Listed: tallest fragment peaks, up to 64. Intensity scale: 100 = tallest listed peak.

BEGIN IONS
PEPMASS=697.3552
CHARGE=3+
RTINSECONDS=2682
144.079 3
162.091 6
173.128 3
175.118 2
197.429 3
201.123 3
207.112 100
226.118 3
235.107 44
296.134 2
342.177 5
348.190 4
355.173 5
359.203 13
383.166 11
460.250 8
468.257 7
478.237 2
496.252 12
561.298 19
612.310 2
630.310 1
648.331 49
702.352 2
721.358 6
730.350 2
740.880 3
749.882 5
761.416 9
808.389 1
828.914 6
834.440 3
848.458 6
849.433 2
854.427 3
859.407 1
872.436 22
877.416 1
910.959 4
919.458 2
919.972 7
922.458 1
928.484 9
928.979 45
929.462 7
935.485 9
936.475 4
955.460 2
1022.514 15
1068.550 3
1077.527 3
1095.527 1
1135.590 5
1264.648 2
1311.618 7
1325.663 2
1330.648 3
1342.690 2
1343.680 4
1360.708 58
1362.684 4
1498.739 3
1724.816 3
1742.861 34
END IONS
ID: SFLSSAHPQLSSSLSTTPSR
ID confidence: secure, 99%
Competing matches: -
Modifications: none; Elemental formula: C89H144N26O32; Monoisotopic mass: 2089.0440 Da; Observed mass: 2089.044 Da
Annotation: 175.118 (y1) | 359.203 (y3) | 460.250 (y4) | 561.298 (y5) | 648.331 (y6) | 761.416 (y7) | 848.458 (y8) | 935.485 (y9) | 1022.514 (y10) | 1135.590 (y11) | 1360.708 (y13) | 1742.861 (y17) | 928.484 (y18 2+) | 235.107 (b2) | 348.190 (b3) | 730.350 (b7) | 955.460 (b9) | 478.237 (b9 2+) | 1068.550 (b10) | 342.177 (y3-NH3) | 630.310 (y6-H2O) | 1342.690 (y13-H2O) | 1343.680 (y13-NH3) | 740.880 (y14-NH3 2+) | 919.458 (y18-H2O 2+) | 919.972 (y18-NH3 2+) | 1311.618 (b13-H2O) | 207.112 (a2) | 702.352 (a7) | 173.128 (int(LS-CO)) | 201.123 (int(LS)) | 226.118 (int(PQ)) | 296.134 (int(SAH)) | 383.166 (int(SSAH))

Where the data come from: Derived from Sordaria macrospora. Sample conditions: strain: R19027 (wild type); genotype: wild type; genome: PRJNA391581; material: mycelium; time: 7 days; medium: BMM liquid medium; method: trypsin digestion, pH 8. Digest: trypsin.